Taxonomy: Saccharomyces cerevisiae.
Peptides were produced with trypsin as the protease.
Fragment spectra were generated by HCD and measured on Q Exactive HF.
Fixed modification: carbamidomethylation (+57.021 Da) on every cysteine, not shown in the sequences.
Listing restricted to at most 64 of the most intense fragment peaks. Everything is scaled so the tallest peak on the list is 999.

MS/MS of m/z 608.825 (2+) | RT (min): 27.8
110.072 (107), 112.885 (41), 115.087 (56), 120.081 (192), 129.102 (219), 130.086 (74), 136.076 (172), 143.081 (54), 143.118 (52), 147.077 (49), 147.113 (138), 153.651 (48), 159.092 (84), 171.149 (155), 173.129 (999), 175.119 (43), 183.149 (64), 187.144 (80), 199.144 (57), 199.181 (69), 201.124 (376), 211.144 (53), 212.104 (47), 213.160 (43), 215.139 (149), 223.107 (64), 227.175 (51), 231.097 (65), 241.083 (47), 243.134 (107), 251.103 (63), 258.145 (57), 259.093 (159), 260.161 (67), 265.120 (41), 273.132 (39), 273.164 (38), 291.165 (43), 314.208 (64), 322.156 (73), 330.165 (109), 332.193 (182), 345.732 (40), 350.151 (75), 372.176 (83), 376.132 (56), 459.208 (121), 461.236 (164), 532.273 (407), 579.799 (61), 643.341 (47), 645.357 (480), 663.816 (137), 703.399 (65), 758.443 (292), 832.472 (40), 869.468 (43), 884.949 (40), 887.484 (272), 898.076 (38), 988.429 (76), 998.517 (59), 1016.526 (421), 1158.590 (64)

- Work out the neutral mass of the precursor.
  With 1.00728 as the proton mass, (m/z − 1.00728) × 2 = 1215.635 Da.

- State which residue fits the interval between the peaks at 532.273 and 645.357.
  A difference of 113.084 is observed; it matches leucine or isoleucine (L/I), residue mass 113.084.

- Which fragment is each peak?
  147.113	y1 +K
332.193	y3 +GQ
461.236	y4 +E
532.273	y5 +A
645.357	y6 +I
758.443	y7 +I
887.484	y8 +E
1016.526	y9 +E
201.124	b2 +SL
330.165	b3 +E
459.208	b4 +E
129.102	y1-H2O
130.086	y1-NH3
258.145	y2-NH3
869.468	y8-H2O
998.517	y9-H2O
173.129	a2
199.181	II-CO internal
215.139	LE-CO internal
227.175	II internal
231.097	EE-CO internal
241.083	EE-H2O internal
243.134	LE internal
259.093	EE internal
372.176	LEE internal

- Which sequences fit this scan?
  SLEEIIAEGQK (99%)

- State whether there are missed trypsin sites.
  Count: 0.

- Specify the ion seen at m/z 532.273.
  Peak m/z 532.273 -> y5: the last 5 residues (AEGQK), charge 1+.

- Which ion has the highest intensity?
  That's a2 at m/z 173.129, in other words the first 2 residues (SL), charge 1+, minus CO.

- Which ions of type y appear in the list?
  y1, y3, y4, y5, y6, y7, y8 and y9.